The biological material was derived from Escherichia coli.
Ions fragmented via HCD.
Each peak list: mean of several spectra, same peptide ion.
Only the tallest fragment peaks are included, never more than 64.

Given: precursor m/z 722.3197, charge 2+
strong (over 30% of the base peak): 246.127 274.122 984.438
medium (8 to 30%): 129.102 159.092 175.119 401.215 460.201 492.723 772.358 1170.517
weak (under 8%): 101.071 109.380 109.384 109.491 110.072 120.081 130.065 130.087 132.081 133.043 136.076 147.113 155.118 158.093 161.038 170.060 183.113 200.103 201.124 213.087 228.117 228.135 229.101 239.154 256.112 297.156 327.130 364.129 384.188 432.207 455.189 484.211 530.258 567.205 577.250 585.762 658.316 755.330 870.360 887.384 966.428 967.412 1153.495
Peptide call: C(+57.02)LWPDNQEPER
Conf.: 0.99
Matched intensity: 86% | Bond coverage: 8 of 10 | Protein's organism: Escherichia coli | Residues whose order the peaks leave open: C1-L2, P9-E10
Marked peaks: {"y1+": 175.119, "y3+": 401.215, "y4+": 530.258, "y5+": 658.316, "y6+": 772.358, "y7+": 887.384, "y8+": 984.438, "y8++": 492.723, "y9+": 1170.517, "y9++": 585.762, "b2+": 274.122, "b3+": 460.201, "y1-NH3+": 158.093, "y3-NH3+": 384.188, "y6-NH3+": 755.330, "y7-NH3+": 870.360, "y8-H2O+": 966.428, "y8-NH3+": 967.412, "y8-NH3++": 484.211, "y9-NH3+": 1153.495, "y9-NH3++": 577.250, "b2-H2O+": 256.112, "a1+": 133.043, "a2+": 246.127, "a3+": 432.207, "PD internal": 213.087, "PDN internal": 327.130, "PDNQ internal": 455.189, "imm(Q)": 101.071, "imm(W)": 159.092}